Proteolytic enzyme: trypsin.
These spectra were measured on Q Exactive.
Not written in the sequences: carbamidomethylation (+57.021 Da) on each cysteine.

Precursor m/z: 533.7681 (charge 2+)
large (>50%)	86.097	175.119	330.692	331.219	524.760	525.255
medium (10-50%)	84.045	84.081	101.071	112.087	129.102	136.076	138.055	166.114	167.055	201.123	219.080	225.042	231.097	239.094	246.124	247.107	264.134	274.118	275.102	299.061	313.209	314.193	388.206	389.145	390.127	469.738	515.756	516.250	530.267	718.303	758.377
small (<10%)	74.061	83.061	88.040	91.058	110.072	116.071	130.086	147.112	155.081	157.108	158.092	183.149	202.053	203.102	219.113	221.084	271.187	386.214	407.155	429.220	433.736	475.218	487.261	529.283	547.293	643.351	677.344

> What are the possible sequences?
1) QYDITDRR, probability 99%

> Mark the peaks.
525.255: precursor-NH3 2+; 330.692: y_5 2+; 175.119: y_1; 86.097: imm. L/I; 524.760: precursor-H2O 2+; 331.219: y_2; 530.267: y_4-NH3; 389.145: b_3-H2O; 264.134: a_2; 84.045: imm. Q-NH3; 112.087: imm. R-NH3; 101.071: a_1; 313.209: y_2-H2O; 314.193: y_2-NH3; 390.127: b_3-NH3; 718.303: b_6-H2O; 136.076: imm. Y; 275.102: b_2-NH3; 274.118: b_2-H2O; 388.206: y_6 2+; 758.377: y_6-NH3; 469.738: y_7 2+; 429.220: y_3-NH3; 407.155: b_3; 157.108: y_1-H2O; 74.061: imm. T; 643.351: y_5-NH3; 88.040: imm. D; 547.293: y_4; 529.283: y_4-H2O; 158.092: y_1-NH3